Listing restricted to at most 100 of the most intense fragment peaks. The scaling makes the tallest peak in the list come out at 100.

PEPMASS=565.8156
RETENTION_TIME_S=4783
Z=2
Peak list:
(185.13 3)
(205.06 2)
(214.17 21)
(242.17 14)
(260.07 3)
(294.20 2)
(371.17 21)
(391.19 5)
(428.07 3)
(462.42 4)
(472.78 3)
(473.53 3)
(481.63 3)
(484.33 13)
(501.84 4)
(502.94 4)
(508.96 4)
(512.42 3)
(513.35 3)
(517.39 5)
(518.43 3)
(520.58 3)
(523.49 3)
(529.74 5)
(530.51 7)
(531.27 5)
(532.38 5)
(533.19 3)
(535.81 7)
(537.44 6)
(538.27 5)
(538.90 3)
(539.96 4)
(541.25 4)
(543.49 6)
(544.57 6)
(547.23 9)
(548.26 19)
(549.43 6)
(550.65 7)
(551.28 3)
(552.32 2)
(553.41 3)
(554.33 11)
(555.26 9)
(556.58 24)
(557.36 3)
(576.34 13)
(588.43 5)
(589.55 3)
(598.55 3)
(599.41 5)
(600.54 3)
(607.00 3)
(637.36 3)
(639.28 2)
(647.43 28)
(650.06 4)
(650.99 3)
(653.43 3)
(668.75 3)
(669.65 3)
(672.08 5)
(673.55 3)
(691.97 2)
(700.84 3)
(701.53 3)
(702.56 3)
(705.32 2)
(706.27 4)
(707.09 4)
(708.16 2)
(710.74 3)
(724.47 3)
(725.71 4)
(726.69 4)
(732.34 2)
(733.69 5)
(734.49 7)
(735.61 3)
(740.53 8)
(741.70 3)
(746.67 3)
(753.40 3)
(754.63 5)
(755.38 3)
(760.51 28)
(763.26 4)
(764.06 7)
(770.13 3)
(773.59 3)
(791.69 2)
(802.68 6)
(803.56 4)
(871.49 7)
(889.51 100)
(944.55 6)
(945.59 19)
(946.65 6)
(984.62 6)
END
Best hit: [Carbamidomethyl]-AIEIANAMLK, probability 0.70
Observed mass: 1129.617 Da
Annotated peaks: 391.19: y3 | 576.34: y5 | 647.43: y6 | 760.51: y7 | 889.51: y8 | 242.17: b2 | 371.17: b3 | 484.33: b4 | 537.44: b5-H2O | 214.17: a2

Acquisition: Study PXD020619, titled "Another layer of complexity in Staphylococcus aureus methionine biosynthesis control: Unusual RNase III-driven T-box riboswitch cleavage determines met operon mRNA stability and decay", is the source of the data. Sampled organism(s): Staphylococcus aureus subsp. aureus str. Newman. Proteins were proteolysed with trypsin. For these spectra the fragmentation method was CID. Expect fragment mass errors of up to 0.5 m/z.